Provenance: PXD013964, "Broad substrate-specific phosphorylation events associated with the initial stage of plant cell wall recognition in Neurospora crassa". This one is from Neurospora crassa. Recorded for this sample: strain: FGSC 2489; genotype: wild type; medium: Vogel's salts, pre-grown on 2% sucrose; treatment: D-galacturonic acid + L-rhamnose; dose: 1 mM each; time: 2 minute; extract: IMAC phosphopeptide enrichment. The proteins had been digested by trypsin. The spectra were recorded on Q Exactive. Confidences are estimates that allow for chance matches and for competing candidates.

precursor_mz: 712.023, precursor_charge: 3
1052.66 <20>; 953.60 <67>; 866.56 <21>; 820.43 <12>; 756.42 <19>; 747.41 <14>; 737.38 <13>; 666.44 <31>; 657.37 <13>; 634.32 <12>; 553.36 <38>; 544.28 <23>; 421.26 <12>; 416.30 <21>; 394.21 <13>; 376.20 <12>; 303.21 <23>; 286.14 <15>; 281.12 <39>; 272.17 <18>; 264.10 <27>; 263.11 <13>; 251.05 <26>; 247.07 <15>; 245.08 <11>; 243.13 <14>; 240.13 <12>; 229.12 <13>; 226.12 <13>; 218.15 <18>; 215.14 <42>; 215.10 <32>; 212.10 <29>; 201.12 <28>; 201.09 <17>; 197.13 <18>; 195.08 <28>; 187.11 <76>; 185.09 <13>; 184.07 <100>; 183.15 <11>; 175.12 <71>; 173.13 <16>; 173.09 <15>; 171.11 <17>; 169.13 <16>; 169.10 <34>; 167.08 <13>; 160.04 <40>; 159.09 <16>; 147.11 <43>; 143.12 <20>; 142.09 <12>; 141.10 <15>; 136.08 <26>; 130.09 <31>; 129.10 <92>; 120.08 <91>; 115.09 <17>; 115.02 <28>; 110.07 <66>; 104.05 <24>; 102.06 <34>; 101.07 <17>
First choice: NPS(ph)LMGSDEAVSSLLHLKR
Probability correct: 0.80
Also possible: NPSLMGS(ph)DEAVSSLLHLKR [0.05]
Protein match: VAD-2 (vad-2, V5IP15)
Protein positions: 162-180
Identified fragments (top candidate): 175.12 -> y1; 303.21 -> y2; 416.30 -> y3; 553.36 -> y4; 666.44 -> y5; 866.56 -> y7; 953.60 -> y8; 1052.66 -> y9; 756.42 -> y14²⁺; 212.10 -> b2; 747.41 -> y14-H2O²⁺; 195.08 -> b2-NH3; 281.12 -> b3-H3PO4; 394.21 -> b4-H3PO4; 102.06 -> imm(E); 104.05 -> imm(M); 110.07 -> imm(H)